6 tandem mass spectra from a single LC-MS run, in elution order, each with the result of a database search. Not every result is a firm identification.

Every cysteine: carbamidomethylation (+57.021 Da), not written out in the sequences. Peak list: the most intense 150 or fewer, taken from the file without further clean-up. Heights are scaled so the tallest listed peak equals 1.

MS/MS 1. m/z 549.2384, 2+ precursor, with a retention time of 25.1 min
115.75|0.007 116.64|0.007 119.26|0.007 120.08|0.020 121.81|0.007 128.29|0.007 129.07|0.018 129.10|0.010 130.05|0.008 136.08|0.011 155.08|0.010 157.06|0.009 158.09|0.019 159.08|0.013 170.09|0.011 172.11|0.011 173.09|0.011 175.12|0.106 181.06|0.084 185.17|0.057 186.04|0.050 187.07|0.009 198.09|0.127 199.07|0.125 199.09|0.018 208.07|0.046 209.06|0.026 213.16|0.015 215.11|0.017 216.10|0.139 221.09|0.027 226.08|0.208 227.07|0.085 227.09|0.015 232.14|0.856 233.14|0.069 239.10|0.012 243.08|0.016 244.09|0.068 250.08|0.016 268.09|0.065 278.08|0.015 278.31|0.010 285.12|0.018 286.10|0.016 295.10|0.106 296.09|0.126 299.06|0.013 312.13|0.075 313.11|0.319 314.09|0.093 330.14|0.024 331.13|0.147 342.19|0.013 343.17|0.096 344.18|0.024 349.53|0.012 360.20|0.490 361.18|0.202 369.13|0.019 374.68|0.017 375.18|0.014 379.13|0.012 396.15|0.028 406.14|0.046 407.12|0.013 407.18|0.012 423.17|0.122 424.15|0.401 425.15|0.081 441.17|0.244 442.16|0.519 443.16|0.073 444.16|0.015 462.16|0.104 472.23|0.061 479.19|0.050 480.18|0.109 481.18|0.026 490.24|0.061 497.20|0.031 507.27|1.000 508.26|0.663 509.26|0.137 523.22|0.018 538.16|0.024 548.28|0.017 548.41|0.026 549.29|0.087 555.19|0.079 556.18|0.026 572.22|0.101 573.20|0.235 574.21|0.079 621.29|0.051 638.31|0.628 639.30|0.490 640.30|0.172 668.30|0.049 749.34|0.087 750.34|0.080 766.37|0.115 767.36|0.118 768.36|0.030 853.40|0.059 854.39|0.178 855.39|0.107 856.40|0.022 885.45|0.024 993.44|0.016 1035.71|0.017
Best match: ENSQ(+0.98)MFQGR
How sure: 95%
Cleavages seen: 7 of 8 | Protein: Carboxypeptidase D (CPD, O75976) | Species: Homo sapiens
Ions assigned: 120.08 imm F, 158.09 y1-17, 175.12 y1, 215.11 y2-17, 216.10 a2, 226.08 b2-18, 227.07 b2-17, 227.09 b2-18 M+1, 232.14 y2, 233.14 y2 M+1, 244.09 b2, 313.11 b3-18, 331.13 b3, 342.19 y3-18, 343.17 y3-17, 344.18 y3-17 M+1, 360.20 y3, 407.18 internal MFQ, 442.16 b4-18, 443.16 b4-18 M+1, 490.24 y4-17, 507.27 y4, 573.20 b5-18, 574.21 b5-18 M+1, 621.29 y5-17, 638.31 y5, 767.36 y6, 768.36 y6 M+1, 854.39 y7, 855.39 y7 M+1, 856.40 y7 M+2

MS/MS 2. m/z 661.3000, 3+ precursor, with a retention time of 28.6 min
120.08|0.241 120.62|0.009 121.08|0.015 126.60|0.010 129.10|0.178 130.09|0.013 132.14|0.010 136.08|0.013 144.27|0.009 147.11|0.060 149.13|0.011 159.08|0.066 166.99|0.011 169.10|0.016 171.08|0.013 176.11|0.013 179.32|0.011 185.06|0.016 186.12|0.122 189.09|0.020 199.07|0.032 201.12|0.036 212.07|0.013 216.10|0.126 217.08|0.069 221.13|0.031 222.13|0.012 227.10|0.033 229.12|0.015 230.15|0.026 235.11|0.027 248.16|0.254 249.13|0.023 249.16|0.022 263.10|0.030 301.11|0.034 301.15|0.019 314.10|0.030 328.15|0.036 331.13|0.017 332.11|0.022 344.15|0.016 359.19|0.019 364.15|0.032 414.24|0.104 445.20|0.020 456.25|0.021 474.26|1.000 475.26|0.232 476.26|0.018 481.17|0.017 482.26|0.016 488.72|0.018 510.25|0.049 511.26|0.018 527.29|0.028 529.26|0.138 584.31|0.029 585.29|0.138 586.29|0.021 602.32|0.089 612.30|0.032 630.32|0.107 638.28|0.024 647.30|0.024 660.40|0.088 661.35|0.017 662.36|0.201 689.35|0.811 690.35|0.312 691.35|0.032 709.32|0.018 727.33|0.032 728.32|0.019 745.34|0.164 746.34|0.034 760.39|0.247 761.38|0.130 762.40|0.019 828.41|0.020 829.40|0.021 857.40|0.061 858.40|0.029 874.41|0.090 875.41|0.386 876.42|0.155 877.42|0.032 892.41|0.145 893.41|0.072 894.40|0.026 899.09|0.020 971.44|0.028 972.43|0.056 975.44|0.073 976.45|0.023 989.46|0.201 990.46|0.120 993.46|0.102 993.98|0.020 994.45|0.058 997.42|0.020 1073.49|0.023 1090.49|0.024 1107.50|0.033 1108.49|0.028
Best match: GKDLDTDFTNN(+0.98)ASQPETK
How sure: 80%
Other contenders: GKDLDTDFTN(+0.98)NASQPETK (confidence 10%)
The fragments leave the site open.
Protein: Carboxypeptidase D (CPD, O75976) | Species: Homo sapiens
Ions assigned (first sequence): 120.08 imm F, 121.08 imm F M+1, 129.10 y1-18, 130.09 y1-17, 147.11 y1, 159.08 internal AS, 169.10 b2-17, 186.12 b2, 189.09 internal DT-28, 199.07 internal DT-18, 216.10 internal TN, 217.08 internal DT, 221.13 internal FT-28, 222.13 internal FT-28 M+1, 227.10 internal PE, 229.12 y4-17^2+, 230.15 y2-18, 235.11 internal DF-28, 248.16 y2, 249.13 internal FT, 249.16 y2 M+1, 263.10 internal DF, 301.11 internal NN(+0.98)A, 301.15 b3, 314.10 internal DTD-18, 328.15 internal PET, 331.13 internal TNN(+0.98), 332.11 internal DTD, 344.15 internal DLD, 359.19 y3-18, 364.15 internal TDF, 414.24 b4, 456.25 y4-18, 474.26 y4, 475.26 y4 M+1, 476.26 y4 M+2, 488.72 b9-17^2+, 529.26 b5, 584.31 y5-18, 585.29 y5-17, 586.29 y5-17 M+1, 602.32 y5, 612.30 b6-18, 630.32 b6, 638.28 b12-18^2+, 689.35 y6, 690.35 y6 M+1, 727.33 y13^2+, 728.32 b7-17, 745.34 b7, 746.34 b7 M+1, 760.39 y7, 761.38 y7 M+1, 857.40 y8-18, 858.40 y8-18 M+1, 875.41 y8, 876.42 y8 M+1, 877.42 y8 M+2, 892.41 b8, 893.41 b8 M+1, 971.44 y9-18, 972.43 y9-17, 975.44 b9-18, 989.46 y9, 990.46 y9 M+1, 993.46 b9, 994.45 b9 M+1, 1073.49 y10-17, 1090.49 y10, 1107.50 b10

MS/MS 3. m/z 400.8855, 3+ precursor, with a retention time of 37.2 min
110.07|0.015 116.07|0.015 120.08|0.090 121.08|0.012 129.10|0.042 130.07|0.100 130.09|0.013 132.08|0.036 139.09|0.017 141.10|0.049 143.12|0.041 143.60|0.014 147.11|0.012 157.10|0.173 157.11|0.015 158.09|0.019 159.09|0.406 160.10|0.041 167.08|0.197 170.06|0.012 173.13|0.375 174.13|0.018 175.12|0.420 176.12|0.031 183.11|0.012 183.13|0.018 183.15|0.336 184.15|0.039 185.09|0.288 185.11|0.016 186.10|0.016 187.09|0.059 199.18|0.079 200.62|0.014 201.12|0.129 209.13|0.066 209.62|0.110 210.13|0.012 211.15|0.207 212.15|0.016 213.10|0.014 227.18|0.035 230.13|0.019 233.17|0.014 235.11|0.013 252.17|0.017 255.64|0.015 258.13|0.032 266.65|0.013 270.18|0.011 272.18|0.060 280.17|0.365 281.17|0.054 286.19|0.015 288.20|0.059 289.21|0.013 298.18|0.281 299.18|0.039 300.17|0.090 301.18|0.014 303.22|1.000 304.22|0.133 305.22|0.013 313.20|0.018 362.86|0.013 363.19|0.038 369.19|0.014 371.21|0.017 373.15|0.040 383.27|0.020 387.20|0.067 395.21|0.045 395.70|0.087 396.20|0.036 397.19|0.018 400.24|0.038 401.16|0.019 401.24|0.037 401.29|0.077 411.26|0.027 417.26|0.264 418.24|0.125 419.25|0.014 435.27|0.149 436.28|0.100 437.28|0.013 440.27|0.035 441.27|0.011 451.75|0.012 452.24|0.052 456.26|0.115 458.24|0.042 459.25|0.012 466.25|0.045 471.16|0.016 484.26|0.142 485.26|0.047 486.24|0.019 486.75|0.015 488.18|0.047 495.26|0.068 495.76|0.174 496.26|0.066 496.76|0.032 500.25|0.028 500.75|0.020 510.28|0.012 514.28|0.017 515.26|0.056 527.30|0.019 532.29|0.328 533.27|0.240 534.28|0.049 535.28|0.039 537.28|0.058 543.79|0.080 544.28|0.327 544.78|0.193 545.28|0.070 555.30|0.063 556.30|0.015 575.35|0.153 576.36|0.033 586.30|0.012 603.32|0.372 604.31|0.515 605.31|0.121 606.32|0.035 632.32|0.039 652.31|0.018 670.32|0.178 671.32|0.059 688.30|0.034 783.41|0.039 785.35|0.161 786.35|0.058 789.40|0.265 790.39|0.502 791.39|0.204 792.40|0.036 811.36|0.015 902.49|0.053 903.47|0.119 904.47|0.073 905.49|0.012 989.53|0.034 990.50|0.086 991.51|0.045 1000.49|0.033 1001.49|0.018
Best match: LPSLWADN(+0.98)KR
How sure: 99%
Cleavages seen: 9 of 9 | Protein: Carboxypeptidase D (CPD, O75976) | Species: Homo sapiens
Ions assigned: 143.60 y2-17^2+, 157.10 internal PS-28, 157.11 y1-18, 158.09 y1-17, 159.09 imm W, 160.10 imm W M+1, 167.08 internal PS-18, 173.13 internal SL-28, 174.13 internal SL-28 M+1, 175.12 y1, 176.12 y1 M+1, 183.11 internal SL-18, 183.15 a2, 184.15 a2 M+1, 185.09 internal PS, 186.10 internal PS M+1, 201.12 internal SL, 209.62 y3^2+, 210.13 y3^2+ M+1, 211.15 b2, 212.15 b2 M+1, 230.13 internal WA-28, 258.13 internal WA, 270.18 a3, 272.18 internal LW-28, 280.17 b3-18, 281.17 b3-18 M+1, 286.19 y2-17, 298.18 b3, 299.18 b3 M+1, 300.17 internal LW, 301.18 internal LW M+1, 303.22 y2, 304.22 y2 M+1, 363.19 y9^3+, 369.19 internal SLW-18, 371.21 internal LWA, 373.15 internal WAD, 383.27 a4, 387.20 internal SLW, 395.21 parent-17^3+, 395.70 y6^2+, 396.20 y6^2+ M+1, 411.26 b4, 418.24 y3, 452.24 y7^2+, 458.24 internal SLWA, 459.25 internal SLWA M+1, 484.26 internal PSLW, 485.26 internal PSLW M+1, 486.75 y8-18^2+, 488.18 internal WADN(+0.98), 495.76 y8^2+, 496.26 y8^2+ M+1, 496.76 y8^2+ M+2, 515.26 y4-18, 533.27 y4, 534.28 y4 M+1, 544.28 y9^2+, 544.78 y9^2+ M+1, 545.28 y9^2+ M+2, 555.30 internal PSLWA, 556.30 internal PSLWA M+1, 586.30 y5-18, 604.31 y5, 605.31 y5 M+1, 606.32 y5 M+2, 670.32 internal PSLWAD, 671.32 internal PSLWAD M+1, 783.41 b7, 790.39 y6, 791.39 y6 M+1, 792.40 y6 M+2, 903.47 y7, 990.50 y8, 991.51 y8 M+1

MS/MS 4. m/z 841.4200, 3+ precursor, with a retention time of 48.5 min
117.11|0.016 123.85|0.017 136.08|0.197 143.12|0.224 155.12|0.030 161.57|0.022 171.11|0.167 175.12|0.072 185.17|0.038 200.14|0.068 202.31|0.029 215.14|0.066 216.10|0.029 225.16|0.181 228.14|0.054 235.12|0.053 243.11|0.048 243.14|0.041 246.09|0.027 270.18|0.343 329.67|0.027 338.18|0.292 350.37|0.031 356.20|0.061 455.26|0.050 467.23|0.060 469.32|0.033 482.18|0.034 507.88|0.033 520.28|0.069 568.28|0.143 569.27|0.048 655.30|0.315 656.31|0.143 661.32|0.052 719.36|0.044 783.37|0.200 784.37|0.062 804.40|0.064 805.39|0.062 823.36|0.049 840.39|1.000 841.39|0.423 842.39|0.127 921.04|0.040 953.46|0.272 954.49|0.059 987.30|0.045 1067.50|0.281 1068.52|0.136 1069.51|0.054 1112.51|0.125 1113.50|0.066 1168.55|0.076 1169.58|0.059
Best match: GLVMNYPHITN(+0.98)LTNLGQSTEYR
How sure: 55%
Other contenders: GLVMN(+0.98)YPHITNLTNLGQSTEYR (confidence 35%); GLVMNYPHITNLTNLGQSTEYR selected as M+1 (confidence 5%)
Protein: Carboxypeptidase D (CPD, O75976) | Species: Homo sapiens
Ions assigned (first sequence): 136.08 imm Y, 143.12 a2, 171.11 b2, 175.12 y1, 200.14 internal NL-28, 215.14 internal IT, 216.10 internal TN, 228.14 internal NL, 235.12 internal PH, 246.09 internal MN, 270.18 b3, 338.18 y2, 467.23 y3, 568.28 y4, 655.30 y5, 656.31 y5 M+1, 661.32 b6-17, 719.36 b13-18^2+, 783.37 y6, 784.37 y6 M+1, 823.36 y7-17, 953.46 y8, 1067.50 y9, 1168.55 y10

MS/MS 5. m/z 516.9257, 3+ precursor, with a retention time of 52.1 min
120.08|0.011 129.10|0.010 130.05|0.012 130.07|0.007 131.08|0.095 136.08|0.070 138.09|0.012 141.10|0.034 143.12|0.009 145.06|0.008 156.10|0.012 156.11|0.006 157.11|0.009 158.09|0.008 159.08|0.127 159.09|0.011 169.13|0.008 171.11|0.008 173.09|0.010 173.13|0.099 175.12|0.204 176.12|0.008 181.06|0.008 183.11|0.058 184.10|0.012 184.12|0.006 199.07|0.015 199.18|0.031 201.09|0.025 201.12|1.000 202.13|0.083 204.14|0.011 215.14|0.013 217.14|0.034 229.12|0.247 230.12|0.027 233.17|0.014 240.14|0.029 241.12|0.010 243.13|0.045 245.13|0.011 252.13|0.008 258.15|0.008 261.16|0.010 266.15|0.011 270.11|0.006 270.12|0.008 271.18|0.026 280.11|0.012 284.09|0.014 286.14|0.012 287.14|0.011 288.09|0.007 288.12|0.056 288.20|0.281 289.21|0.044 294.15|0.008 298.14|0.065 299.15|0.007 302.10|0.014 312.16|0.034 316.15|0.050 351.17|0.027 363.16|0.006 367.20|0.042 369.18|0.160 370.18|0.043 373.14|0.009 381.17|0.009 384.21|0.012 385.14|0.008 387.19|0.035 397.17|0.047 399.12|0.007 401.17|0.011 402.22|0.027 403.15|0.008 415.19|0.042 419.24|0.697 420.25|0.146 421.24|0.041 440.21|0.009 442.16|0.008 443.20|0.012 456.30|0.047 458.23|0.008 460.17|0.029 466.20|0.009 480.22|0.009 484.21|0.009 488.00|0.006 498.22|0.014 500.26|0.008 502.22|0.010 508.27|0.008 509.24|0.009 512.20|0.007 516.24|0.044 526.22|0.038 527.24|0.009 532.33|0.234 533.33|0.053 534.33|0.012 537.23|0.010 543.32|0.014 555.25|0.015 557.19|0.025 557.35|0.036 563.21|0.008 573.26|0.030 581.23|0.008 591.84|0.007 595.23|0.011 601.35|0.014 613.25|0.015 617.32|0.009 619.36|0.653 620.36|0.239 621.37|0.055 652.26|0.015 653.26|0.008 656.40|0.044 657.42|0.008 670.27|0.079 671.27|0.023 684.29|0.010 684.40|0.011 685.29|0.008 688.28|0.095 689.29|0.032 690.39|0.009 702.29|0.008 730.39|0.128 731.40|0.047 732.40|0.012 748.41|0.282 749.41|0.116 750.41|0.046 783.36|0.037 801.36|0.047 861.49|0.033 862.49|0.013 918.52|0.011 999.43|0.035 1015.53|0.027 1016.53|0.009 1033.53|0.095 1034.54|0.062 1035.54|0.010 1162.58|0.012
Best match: DLSAEN(+0.98)GLESLMLR
How sure: 99%
Cleavages seen: 11 of 13 | Protein: Carboxypeptidase D (CPD, O75976) | Species: Homo sapiens
Ions assigned: 131.08 internal SA-28, 143.12 internal GL-28, 157.11 y1-18, 158.09 y1-17, 159.08 internal SA, 171.11 internal GL, 175.12 y1, 176.12 y1 M+1, 201.12 a2, 202.13 a2 M+1, 215.14 internal LE-28, 217.14 internal LM-28, 229.12 b2, 230.12 b2 M+1, 243.13 internal LE, 245.13 internal LM, 270.11 internal SAE-18, 271.18 y2-17, 284.09 internal EN(+0.98)G-18, 286.14 internal N(+0.98)GL, 288.12 internal SAE, 288.20 y2, 289.21 y2 M+1, 298.14 b3-18, 299.15 b3-18 M+1, 302.10 internal EN(+0.98)G, 316.15 b3, 369.18 b4-18, 370.18 b4-18 M+1, 373.14 internal AEN(+0.98)G, 387.19 b4, 402.22 y3-17, 415.19 internal EN(+0.98)GL, 419.24 y3, 420.25 y3 M+1, 498.22 b5-18, 508.27 y9-18^2+, 532.33 y4, 533.33 y4 M+1, 534.33 y4 M+2, 601.35 y5-18, 613.25 b6-18, 619.36 y5, 620.36 y5 M+1, 621.37 y5 M+2, 670.27 b7-18, 671.27 b7-18 M+1, 688.28 b7, 689.29 b7 M+1, 730.39 y6-18, 731.40 y6-18 M+1, 732.40 y6-18 M+2, 748.41 y6, 749.41 y6 M+1, 750.41 y6 M+2, 783.36 b8-18, 801.36 b8, 861.49 y7, 862.49 y7 M+1, 999.43 b10-18, 1015.53 y9-18, 1016.53 y9-18 M+1, 1033.53 y9, 1034.54 y9 M+1, 1035.54 y9 M+2, 1162.58 y10

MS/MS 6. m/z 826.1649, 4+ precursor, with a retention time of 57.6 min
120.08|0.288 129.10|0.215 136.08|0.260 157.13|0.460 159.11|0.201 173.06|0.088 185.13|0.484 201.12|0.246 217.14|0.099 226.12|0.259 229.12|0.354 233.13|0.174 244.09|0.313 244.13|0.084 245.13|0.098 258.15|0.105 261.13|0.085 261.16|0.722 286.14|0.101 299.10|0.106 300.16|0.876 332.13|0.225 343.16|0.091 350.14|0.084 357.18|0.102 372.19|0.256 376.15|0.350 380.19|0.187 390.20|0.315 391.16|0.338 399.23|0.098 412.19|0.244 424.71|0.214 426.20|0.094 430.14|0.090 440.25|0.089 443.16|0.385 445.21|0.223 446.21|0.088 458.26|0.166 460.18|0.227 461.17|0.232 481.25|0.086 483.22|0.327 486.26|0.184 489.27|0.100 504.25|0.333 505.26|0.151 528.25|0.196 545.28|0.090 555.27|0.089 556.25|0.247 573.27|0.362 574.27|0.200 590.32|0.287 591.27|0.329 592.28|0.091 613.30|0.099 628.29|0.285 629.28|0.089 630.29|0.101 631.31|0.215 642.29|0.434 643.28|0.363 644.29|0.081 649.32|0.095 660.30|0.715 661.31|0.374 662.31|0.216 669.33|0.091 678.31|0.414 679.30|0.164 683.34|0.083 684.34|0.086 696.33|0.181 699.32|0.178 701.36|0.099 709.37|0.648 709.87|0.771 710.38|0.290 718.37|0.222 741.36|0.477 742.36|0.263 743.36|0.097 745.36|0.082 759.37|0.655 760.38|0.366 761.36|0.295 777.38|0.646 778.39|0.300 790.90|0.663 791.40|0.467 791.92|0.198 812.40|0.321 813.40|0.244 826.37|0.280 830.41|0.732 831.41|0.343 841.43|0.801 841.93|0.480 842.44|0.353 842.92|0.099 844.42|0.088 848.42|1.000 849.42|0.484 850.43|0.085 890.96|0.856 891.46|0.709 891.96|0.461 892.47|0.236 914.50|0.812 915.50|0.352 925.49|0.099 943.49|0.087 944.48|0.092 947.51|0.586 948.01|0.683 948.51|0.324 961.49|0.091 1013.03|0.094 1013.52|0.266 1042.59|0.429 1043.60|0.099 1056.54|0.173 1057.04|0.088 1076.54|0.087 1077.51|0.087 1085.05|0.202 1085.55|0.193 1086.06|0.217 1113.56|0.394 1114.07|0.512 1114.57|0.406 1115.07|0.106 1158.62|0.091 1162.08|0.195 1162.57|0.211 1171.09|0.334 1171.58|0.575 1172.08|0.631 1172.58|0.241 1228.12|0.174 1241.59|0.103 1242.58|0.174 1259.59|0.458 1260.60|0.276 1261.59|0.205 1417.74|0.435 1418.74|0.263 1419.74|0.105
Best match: QDFSLSVALDGGSMLVTYPYDKPVQTVENK
How sure: 98%
Cleavages seen: 23 of 29 | Protein: Carboxypeptidase D (CPD, O75976) | Species: Homo sapiens
Ions assigned: 120.08 imm F, 129.10 y1-18, 136.08 imm Y, 157.13 internal AL-28, 173.06 internal DG, 185.13 internal AL, 201.12 internal SL, 217.14 internal ML-28, 229.12 internal LD, 244.09 b2, 244.13 y2-17, 245.13 internal ML, 258.15 internal SVA, 261.16 y2, 286.14 internal LDG, 300.16 internal ALD, 332.13 internal DFS-18, 343.16 internal VEN, 350.14 internal DFS, 357.18 internal ALDG, 372.19 y3-18, 376.15 internal PYD, 390.20 y3, 391.16 b3, 399.23 internal VALD, 440.25 internal DKPV, 460.18 b4-18, 461.17 b4-17, 489.27 y4, 504.25 internal PYDK, 573.27 b5-18, 590.32 y5, 591.27 b5, 592.28 b5 M+1, 660.30 b6-18, 661.31 b6-18 M+1, 662.31 b6-18 M+2, 678.31 b6, 709.37 y12^2+, 709.87 y12^2+ M+1, 710.38 y12^2+ M+2, 718.37 y6, 759.37 b7-18, 760.38 b7-18 M+1, 777.38 b7, 778.39 b7 M+1, 790.90 y13^2+, 791.40 y13^2+ M+1, 830.41 b8-18, 831.41 b8-18 M+1, 841.43 y14^2+, 841.93 y14^2+ M+1, 842.44 y14^2+ M+2, 848.42 b8, 849.42 b8 M+1, 850.43 b8 M+2, 890.96 y15^2+, 891.46 y15^2+ M+1, 914.50 y8, 915.50 y8 M+1, 943.49 b9-18, 944.48 b9-17, 947.51 y16^2+, 948.01 y16^2+ M+1, 948.51 y16^2+ M+2, 961.49 b9, 1013.03 y17^2+, 1042.59 y9, 1043.60 y9 M+1, 1056.54 y18^2+, 1057.04 y18^2+ M+1, 1085.05 y19^2+, 1085.55 y19^2+ M+1, 1086.06 y19^2+ M+2, 1113.56 y20^2+, 1114.07 y20^2+ M+1, 1114.57 y20^2+ M+2, 1115.07 y20^2+ M+3, 1171.09 y21^2+, 1171.58 y21^2+ M+1, 1172.08 y21^2+ M+2, 1172.58 y21^2+ M+3, 1259.59 b13-18, 1260.60 b13-18 M+1, 1417.74 y12, 1418.74 y12 M+1, 1419.74 y12 M+2

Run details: Taxon: Homo sapiens. Proteins were subjected to digestion with trypsin. Precursors were fragmented using HCD.